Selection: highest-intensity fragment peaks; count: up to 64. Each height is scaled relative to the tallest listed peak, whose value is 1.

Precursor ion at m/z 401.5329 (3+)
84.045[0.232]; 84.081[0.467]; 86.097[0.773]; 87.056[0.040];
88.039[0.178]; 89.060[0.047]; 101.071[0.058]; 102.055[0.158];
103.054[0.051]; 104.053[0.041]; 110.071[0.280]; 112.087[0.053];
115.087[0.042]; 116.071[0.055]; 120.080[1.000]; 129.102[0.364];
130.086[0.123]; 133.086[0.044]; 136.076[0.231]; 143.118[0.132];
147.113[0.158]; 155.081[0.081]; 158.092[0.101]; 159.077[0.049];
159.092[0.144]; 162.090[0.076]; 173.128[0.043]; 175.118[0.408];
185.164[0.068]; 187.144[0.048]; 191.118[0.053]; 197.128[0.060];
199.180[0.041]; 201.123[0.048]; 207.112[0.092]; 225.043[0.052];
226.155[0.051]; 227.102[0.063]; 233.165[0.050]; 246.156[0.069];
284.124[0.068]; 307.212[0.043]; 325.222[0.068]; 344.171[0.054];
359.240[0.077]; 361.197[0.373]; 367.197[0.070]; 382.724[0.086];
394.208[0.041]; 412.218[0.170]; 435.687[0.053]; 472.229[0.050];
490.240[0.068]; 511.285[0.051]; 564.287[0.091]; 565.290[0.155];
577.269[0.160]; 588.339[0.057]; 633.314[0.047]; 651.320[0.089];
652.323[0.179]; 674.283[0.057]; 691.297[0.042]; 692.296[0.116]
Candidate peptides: {"KGPEVDSEWR": "high"}
Modifications: none
Monoisotopic mass: 1201.5728 Da
Bond coverage: 6 of 9
Protein: Eukaryotic translation initiation factor 3 subunit A (EIF3A, A0A8C0Z702)
Location: 901-910
Residues whose order the peaks leave open: K1-E4
Fragment assignments:
imm E-H2O 84.045
imm K-NH3 84.081
imm D 88.039
imm E 102.055
imm R-NH3 112.087
b3-H2O++ 133.086
y1-NH3 158.092
imm W 159.092
y1 175.118
int GPE 284.124
y2-NH3 344.171
y2 361.197
b4-H2O 394.208
b4 412.218
y3-H2O 472.229
y3 490.240
b5 511.285
y4 577.269
y5-H2O 674.283
y5 692.296

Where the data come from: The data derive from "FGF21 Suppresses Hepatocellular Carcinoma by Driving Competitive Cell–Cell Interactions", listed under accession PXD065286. Species sampled: Canis lupus familiaris. Recorded for this sample: strain: MDCK; material: cells; genotype: FLAG-tagged ASK1 stable expression with tetracycline-inducible Scrib shRNA; extract: biotin switch, anti-FLAG immunoprecipitation of ASK1, trypsin digest. The digest was prepared with trypsin. Instrument for these spectra: Q Exactive.